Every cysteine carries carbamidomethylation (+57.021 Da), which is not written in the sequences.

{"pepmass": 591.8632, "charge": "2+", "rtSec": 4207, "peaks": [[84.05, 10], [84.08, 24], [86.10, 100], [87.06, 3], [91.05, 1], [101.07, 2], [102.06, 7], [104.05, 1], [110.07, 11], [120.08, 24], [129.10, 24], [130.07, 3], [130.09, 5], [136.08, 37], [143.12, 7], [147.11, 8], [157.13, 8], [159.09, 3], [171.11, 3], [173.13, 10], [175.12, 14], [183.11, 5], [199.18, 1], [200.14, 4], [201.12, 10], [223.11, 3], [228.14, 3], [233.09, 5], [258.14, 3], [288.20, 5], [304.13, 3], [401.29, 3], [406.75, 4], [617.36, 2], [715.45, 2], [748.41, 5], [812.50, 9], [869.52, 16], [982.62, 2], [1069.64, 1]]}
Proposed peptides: {"LSLGPSNIILR": "very high, 99%"}
Modifications: none
Elemental formula: C53H95N15O15
Calculated monoisotopic mass: 1181.7132 Da
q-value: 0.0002
Observed mass: 1181.712 Da
Order taken from the database: S6-I8
Annotated peaks: 175.12 = y1 +R, 288.20 = y2 +L, 401.29 = y3 +I, 715.45 = y6 +SNI, 812.50 = y7 +P, 406.75 = y7^2, 869.52 = y8 +G, 982.62 = y9 +L, 1069.64 = y10 +S, 201.12 = b2 +LS, 183.11 = b2-H2O, 173.13 = a2, 143.12 = int. LG-CO, 171.11 = int. LG, 200.14 = int. NI-CO, 228.14 = int. NI, 258.14 = int. SLG, 86.10 = immonium L/I, 87.06 = immonium N

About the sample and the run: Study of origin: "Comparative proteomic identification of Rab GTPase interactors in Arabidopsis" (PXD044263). The biological material was derived from Arabidopsis thaliana. Conditions of this sample: strain: Col-0; material: roots; treatment: naphthyl acetic acid; dose: 5 µM; time: 3 days after treatment (17 days growth); medium: 0.3x Murashige and Skoog, 1% sucrose, liquid; extract: anti-GFP co-immunoprecipitation of crosslinked microsomes. Peptides were produced with trypsin as the protease. Instrument used: Q Exactive.